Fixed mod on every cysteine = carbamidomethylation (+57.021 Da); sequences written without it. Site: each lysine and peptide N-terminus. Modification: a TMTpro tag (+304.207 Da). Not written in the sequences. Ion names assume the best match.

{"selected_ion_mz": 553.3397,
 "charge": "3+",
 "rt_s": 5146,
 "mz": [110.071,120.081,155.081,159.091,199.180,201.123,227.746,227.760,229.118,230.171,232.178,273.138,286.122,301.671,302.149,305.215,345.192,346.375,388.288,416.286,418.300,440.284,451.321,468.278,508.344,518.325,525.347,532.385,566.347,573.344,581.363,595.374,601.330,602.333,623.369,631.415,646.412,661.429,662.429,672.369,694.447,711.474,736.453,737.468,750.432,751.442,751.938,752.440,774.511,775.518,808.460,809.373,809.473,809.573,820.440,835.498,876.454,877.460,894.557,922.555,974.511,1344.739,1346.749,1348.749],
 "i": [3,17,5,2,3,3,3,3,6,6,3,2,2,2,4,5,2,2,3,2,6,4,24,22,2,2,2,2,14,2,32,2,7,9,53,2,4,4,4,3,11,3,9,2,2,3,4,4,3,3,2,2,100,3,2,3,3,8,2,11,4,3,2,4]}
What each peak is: y1 (451.321); y2 (566.347); y3 (623.369); y4 (736.453); b1 (468.278); b2 (581.363); b3 (694.447); b4 (809.473); b5 (922.555); a1 (440.284); a5 (894.557); internal LD-CO (201.123); internal LD (229.118); intact tag (305.215)
Candidate sequences: {"YILDIIGDK": "99%"}
Precursor error: +1.5 ppm
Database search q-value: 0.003
Precursor neutral mass: 1656.997 Da

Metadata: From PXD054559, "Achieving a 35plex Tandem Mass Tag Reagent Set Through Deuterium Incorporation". The biological material was derived from Homo sapiens. Experimental condition: material: cells. Enzyme: trypsin. Precursor fragmentation: HCD.